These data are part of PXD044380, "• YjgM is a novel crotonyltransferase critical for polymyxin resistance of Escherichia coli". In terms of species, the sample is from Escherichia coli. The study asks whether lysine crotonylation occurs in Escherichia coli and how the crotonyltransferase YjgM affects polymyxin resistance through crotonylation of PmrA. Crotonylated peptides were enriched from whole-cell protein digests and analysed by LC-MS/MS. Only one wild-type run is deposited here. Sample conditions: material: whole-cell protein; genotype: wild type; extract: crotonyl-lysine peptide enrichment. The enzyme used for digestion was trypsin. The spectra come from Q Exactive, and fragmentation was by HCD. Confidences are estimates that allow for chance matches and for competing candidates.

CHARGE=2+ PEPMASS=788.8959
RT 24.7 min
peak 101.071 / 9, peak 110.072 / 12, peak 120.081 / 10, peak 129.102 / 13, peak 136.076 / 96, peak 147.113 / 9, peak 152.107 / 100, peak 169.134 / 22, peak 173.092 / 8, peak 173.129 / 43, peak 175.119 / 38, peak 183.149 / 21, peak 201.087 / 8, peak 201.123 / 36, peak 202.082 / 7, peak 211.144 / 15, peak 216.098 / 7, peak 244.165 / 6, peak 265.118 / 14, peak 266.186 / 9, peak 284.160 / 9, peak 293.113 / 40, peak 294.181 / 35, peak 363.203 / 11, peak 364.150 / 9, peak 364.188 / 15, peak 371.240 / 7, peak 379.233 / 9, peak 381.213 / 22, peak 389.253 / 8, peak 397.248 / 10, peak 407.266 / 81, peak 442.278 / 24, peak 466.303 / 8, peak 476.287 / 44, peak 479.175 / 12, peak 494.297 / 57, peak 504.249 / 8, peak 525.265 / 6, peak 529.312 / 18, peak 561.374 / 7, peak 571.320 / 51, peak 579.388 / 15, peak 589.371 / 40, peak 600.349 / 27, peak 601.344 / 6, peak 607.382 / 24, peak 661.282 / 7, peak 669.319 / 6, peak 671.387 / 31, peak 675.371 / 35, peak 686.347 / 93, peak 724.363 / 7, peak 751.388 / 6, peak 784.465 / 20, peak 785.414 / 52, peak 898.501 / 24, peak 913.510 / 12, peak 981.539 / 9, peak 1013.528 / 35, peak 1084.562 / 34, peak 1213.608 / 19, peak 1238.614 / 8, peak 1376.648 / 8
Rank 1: SLYEADLVDEAK(cr)R
Assignment confidence: 0.99
Mods: crotonylation on K12
Chemical formula: C69H109N17O25
Calculated monoisotopic mass: 1575.7781 Da
Cleavages seen: 11 of 12
Source protein: Phosphoglycerate kinase (pgk, Q8XD03)
Residues: 232-244
Protein's organism: Escherichia coli
Residues the ladder does not order: S1-L2
Peaks accounted for:
peak 101.071 / 9 none, peak 110.072 / 12 none, peak 120.081 / 10 none, peak 129.102 / 13 none, peak 136.076 / 96 immonium Y, peak 147.113 / 9 none, peak 152.107 / 100 none, peak 169.134 / 22 none, peak 173.092 / 8 none, peak 173.129 / 43 a2, peak 175.119 / 38 y1, peak 183.149 / 21 none, peak 201.087 / 8 none, peak 201.123 / 36 b2, peak 202.082 / 7 none, peak 211.144 / 15 none, peak 216.098 / 7 none, peak 244.165 / 6 none, peak 265.118 / 14 none, peak 266.186 / 9 none, peak 284.160 / 9 none, peak 293.113 / 40 none, peak 294.181 / 35 none, peak 363.203 / 11 none, peak 364.150 / 9 int(YEA), peak 364.188 / 15 b3, peak 371.240 / 7 y2, peak 379.233 / 9 none, peak 381.213 / 22 none, peak 389.253 / 8 none, peak 397.248 / 10 none, peak 407.266 / 81 none, peak 442.278 / 24 y3, peak 466.303 / 8 none, peak 476.287 / 44 none, peak 479.175 / 12 int(YEAD), peak 494.297 / 57 none, peak 504.249 / 8 none, peak 525.265 / 6 none, peak 529.312 / 18 none, peak 561.374 / 7 none, peak 571.320 / 51 y4, peak 579.388 / 15 none, peak 589.371 / 40 none, peak 600.349 / 27 none, peak 601.344 / 6 none, peak 607.382 / 24 none, peak 661.282 / 7 b6-H2O, peak 669.319 / 6 y5-NH3, peak 671.387 / 31 none, peak 675.371 / 35 none, peak 686.347 / 93 y5, peak 724.363 / 7 none, peak 751.388 / 6 none, peak 784.465 / 20 none, peak 785.414 / 52 y6, peak 898.501 / 24 y7, peak 913.510 / 12 none, peak 981.539 / 9 none, peak 1013.528 / 35 y8, peak 1084.562 / 34 y9, peak 1213.608 / 19 y10, peak 1238.614 / 8 none, peak 1376.648 / 8 none